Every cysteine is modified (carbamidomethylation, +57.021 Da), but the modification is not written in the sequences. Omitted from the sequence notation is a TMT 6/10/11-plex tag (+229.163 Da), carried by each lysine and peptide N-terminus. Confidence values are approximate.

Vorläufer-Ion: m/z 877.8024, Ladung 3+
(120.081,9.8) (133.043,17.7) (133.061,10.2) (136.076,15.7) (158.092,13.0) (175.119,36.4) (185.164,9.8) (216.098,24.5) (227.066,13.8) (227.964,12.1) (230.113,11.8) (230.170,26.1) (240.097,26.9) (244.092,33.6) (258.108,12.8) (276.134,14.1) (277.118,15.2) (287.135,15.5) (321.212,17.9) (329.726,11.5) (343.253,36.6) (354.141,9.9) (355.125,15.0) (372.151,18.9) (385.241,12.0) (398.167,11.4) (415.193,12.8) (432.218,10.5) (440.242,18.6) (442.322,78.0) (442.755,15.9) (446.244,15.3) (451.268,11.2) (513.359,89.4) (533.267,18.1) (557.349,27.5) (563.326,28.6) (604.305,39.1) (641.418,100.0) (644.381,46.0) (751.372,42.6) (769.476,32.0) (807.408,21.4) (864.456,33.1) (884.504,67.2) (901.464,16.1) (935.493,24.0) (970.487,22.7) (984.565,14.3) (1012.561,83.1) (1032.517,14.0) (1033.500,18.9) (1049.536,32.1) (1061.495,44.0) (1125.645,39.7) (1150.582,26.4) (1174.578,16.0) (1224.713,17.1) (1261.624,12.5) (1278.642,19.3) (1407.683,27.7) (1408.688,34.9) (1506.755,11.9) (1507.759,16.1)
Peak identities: 175.119 y1+ +R, 432.218 y3+ +QE, 533.267 y4+ +T, 604.305 y5+ +A, 751.372 y6+ +F, 864.456 y7+ +L, 935.493 y8+ +A, 1049.536 y9+ +N, 1150.582 y10+ +T, 1278.642 y11+ +Q, 1407.683 y12+ +E, 1506.755 y13+ +V, 343.253 b1+ +L, 442.322 b2+ +V, 513.359 b3+ +A, 641.418 b4+ +Q, 769.476 b5+ +Q, 884.504 b6+ +D, 1012.561 b7+ +Q, 1125.645 b8+ +L, 1224.713 b9+ +V, 158.092 y1-NH3+, 287.135 y2-NH3+, 415.193 y3-NH3+, 1032.517 y9-NH3+, 1261.624 y11-NH3+, 984.565 a7+, 216.098 internal TN, 230.113 internal QT, 240.097 internal EQ-H2O, 244.092 internal QD, 258.108 internal EQ, 372.151 internal QQD, 120.081 Imm-F, 230.170 intact tag, 1408.688 y12+ isotope, 1507.759 y13+ isotope
Peptide call: LVAQQDQLVEQTNALFATQER
Estimated confidence: 99%
Modifications: only the fixed ones
Elemental formula: C111[13C]4H188N31[15N]O38
Calculated mass: 2630.3867 Da
Protein match: non-specific serine/threonine protein kinase (sti, M9PI41)
Protein positions: 1135-1155
Species: Drosophila melanogaster
Residues the ladder does not order: Q19-E20

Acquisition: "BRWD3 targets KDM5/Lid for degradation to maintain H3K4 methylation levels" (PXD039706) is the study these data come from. The sample analysed here came from Drosophila melanogaster. Experimental condition: material: embryos; time: 18-24 h after egg laying; extract: anti-HA immunoprecipitation; mixed conditions: BRWD3-HA IP and Oregon-R control IP, 3 replicates each. The proteins were cleaved with trypsin. The spectra come from Orbitrap Fusion, and fragmentation was by HCD.